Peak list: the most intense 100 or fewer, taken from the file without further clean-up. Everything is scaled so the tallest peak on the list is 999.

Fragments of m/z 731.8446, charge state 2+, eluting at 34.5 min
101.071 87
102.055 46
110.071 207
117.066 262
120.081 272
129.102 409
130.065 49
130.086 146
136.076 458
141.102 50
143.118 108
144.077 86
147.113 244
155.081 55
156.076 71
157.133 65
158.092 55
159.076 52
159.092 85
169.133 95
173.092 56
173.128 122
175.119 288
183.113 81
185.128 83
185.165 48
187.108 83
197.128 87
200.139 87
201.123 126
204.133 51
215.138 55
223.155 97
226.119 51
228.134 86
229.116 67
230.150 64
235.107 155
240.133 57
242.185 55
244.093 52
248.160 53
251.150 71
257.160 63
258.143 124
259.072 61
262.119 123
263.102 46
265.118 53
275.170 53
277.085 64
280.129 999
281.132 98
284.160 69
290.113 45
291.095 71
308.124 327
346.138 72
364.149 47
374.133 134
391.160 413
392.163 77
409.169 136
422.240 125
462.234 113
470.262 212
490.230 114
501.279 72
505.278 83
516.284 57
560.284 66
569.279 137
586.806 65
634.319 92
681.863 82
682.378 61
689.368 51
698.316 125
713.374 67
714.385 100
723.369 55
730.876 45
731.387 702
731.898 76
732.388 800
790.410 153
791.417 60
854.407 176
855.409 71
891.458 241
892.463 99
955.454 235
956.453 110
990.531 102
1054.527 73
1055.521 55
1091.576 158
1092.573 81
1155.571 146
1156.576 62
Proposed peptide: (+57.02)-SYTVTGVEM(+15.99)FQK (confidence 0.35)
Precursor neutral mass: 1461.675 Da
Peak labels:
101.071	immonium Q
102.055	immonium E
117.066	a1
120.081	immonium F
129.102	y1-H2O
130.086	y1-NH3
136.076	immonium Y
147.113	y1
159.076	internal TG
173.128	internal TV-CO
183.113	internal TV-H2O
201.123	internal TV
229.116	internal VE
257.160	y2-H2O
258.143	y2-NH3
259.072	internal EM(+15.99)-H2O
265.118	internal YT
275.170	y2
277.085	internal EM(+15.99)
280.129	a2
281.132	a2 isotope
290.113	b2-H2O
308.124	b2
391.160	b3-H2O
392.163	b3-H2O isotope
409.169	b3
422.240	y3
490.230	b4-H2O
505.278	y4-CH4SO
569.279	y4
634.319	y5-CH4SO
698.316	y5
790.410	y7-CH4SO
791.417	y7-CH4SO isotope
854.407	y7
855.409	y7 isotope
891.458	y8-CH4SO
892.463	y8-CH4SO isotope
955.454	y8
956.453	y8 isotope
990.531	y9-CH4SO
1054.527	y9
1055.521	y9 isotope
1091.576	y10-CH4SO
1092.573	y10-CH4SO isotope
1155.571	y10
1156.576	y10 isotope

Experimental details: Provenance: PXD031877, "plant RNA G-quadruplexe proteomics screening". Sample organism: Arabidopsis thaliana. The sample: material: 7-day-old seedling lysate. Digestion: trypsin. Acquisition was done on Q Exactive HF-X.